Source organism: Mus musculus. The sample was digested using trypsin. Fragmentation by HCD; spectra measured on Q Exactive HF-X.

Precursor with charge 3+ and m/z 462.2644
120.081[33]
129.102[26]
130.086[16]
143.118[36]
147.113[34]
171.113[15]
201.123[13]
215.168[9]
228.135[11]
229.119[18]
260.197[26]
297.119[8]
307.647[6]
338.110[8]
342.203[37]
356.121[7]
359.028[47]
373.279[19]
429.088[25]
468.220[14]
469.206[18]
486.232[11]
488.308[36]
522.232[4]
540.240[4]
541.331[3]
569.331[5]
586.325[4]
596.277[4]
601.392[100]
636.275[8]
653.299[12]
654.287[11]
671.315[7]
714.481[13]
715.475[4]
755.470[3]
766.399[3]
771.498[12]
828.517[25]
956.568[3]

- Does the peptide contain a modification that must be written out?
  No, none.

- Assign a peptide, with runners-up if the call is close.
  LGNGSGAGGILDLLK [very strong]

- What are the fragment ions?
  - y5+, 601.392
- int ILD, 342.203
- y4+, 488.308
- a2+, 143.118
- y1+, 147.113
- y2+, 260.197
- y1-H2O+, 129.102
- y8+, 828.517
- y3+, 373.279
- b6-NH3+, 469.206
- int LD, 229.119
- y1-NH3+, 130.086
- b2+, 171.113
- b6-H2O+, 468.220
- int LD-CO, 201.123
- y6+, 714.481
- y7+, 771.498
- b9-H2O+, 653.299
- b6+, 486.232
- b9-NH3+, 654.287
- int GGI, 228.135
- b9+, 671.315
- b8-H2O+, 596.277
- b7-NH3+, 540.240
- y10+, 956.568

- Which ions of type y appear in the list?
  y1, y2, y3, y4, y5, y6, y7, y8 and y10.

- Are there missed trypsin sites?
  None were missed.

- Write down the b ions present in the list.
  b2, b6 and b9.